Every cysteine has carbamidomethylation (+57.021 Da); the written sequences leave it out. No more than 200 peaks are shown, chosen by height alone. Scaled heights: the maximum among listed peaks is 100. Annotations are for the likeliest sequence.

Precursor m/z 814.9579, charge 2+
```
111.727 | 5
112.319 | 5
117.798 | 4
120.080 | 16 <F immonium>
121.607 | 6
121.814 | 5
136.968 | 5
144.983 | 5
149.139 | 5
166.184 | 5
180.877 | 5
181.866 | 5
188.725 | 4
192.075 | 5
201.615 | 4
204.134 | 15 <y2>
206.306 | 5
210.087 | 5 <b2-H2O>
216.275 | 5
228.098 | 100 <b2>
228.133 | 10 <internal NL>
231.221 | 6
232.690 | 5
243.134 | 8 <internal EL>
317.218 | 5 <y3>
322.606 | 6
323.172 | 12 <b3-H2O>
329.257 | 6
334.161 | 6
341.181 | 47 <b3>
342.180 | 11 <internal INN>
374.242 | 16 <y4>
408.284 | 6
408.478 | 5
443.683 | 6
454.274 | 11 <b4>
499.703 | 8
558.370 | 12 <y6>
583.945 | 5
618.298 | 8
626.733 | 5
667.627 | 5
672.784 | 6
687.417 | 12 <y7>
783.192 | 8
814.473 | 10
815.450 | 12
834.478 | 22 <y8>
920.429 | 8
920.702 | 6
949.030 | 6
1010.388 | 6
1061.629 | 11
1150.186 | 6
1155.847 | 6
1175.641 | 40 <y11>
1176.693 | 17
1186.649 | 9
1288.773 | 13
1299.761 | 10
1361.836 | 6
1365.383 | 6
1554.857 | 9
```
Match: (+42.01)-ANLINNIFELAGLGK
How sure: 99%
Share of listed intensity explained: 52%
Taxon: Homo sapiens
Neutral mass: 1627.901 Da

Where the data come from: The sample comes from Homo sapiens. Cleaved with trypsin. The experiment used HCD for fragmentation.